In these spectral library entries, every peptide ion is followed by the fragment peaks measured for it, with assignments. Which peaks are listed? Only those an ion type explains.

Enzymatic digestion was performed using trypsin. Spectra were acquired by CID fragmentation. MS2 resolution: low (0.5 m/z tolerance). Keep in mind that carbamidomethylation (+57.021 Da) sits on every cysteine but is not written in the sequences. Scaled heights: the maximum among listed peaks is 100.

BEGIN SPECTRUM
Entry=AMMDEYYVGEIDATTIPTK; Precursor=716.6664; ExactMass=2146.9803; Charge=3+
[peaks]
345.2 36 y3, 458.2 19 y4, 459.2 6 y4 13C, 559.2 12 y5, 586.2 6 b10-18(2+), 652.2 11 b11(2+), 660.3 14 y6, 704.6 59 y13(2+), 731.5 14 y7, 741.2 11 b6
744.9 15 b13(2+), 795.6 13 b14(2+), 828.4 10 y8-18, 837.0 60 b15-18(2+), 846.2 32 b15(2+) or y8, 893.5 100 b16-18(2+), 902.7 15 b16(2+), 904.3 7 b7, 964.5 16 y17-18(2+), 973.5 14 y17(2+)
1003.4 13 b8, 1189.4 6 b10
END SPECTRUM
Certainty: confident

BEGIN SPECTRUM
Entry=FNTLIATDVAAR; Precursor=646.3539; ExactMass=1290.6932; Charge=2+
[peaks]
246.1 6 y2, 262.1 7 b2, 363.1 7 b3, 448.3 7 a4, 476.1 9 b4, 506.8 9 y10-18(2+), 531.2 7 y5, 589.3 25 b5, 590.2 7 b5 13C, 632.4 24 y6
637.2 100 prec-18(2+), 660.5 7 b6, 703.4 65 y7, 704.4 12 y7 13C, 816.5 57 y8, 817.5 17 y8 13C, 876.4 7 b8, 929.5 11 y9, 975.4 6 b9, 1030.6 13 y10
END SPECTRUM
Certainty: confident